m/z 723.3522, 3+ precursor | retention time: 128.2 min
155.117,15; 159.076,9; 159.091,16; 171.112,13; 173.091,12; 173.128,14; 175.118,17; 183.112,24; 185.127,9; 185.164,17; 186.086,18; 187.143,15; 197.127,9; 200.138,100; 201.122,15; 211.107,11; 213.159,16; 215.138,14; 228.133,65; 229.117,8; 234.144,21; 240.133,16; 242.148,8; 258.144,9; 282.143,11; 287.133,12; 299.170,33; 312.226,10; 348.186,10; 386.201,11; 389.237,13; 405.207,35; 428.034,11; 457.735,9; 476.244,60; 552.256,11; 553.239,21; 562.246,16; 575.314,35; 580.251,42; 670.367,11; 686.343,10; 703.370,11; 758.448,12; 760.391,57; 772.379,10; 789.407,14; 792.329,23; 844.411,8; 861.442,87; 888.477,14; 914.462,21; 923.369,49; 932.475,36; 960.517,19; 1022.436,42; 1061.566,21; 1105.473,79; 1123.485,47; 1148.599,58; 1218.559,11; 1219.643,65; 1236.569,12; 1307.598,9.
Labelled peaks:
- internal QV-CO, 200.138
- y9, 861.442
- b10-H2O, 1105.473
- internal QV, 228.133
- y5, 476.244
- y8, 760.391
- b8, 923.369
- b10, 1123.485
- b5, 580.251
- b9, 1022.436
- y10, 932.475
- y4, 405.207
- y6, 575.314
- internal QVA, 299.170
- internal LS-H2O, 183.112
- b7, 792.329
- b10-H2O^2, 553.239
- y10-H2O, 914.462
- y2, 234.144
- internal GQ, 186.086
- b10^2, 562.246
- internal LS, 201.122
- internal TI-CO, 187.143
- internal TI, 215.138
- internal LS-CO, 173.128
- internal VA, 171.112
- internal AT, 173.091
- b11, 1236.569
- internal TGQ, 287.133
- a5, 552.256
- b11-H2O, 1218.559
- y7, 703.370
- internal TGQV, 386.201
- y7-NH3, 686.343
- y3, 348.186
- internal TI-H2O, 197.127
- b12, 1307.598
- internal IA, 185.127
- y10-H2O^2, 457.735
- internal TG, 159.076
- y9-NH3, 844.411
Rank 1: C(pyrocam)LSVHPDMVTIATGQVAGNSK 0.70; alternatively something unlisted 0.30
Neutral mass: 2167.035 Da

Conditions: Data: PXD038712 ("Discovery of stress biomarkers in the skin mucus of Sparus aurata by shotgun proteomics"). Derived from Sparus aurata. Experimental condition: material: skin mucus; treatment: hypoxia. Proteolysis: trypsin. Instrument = Q Exactive.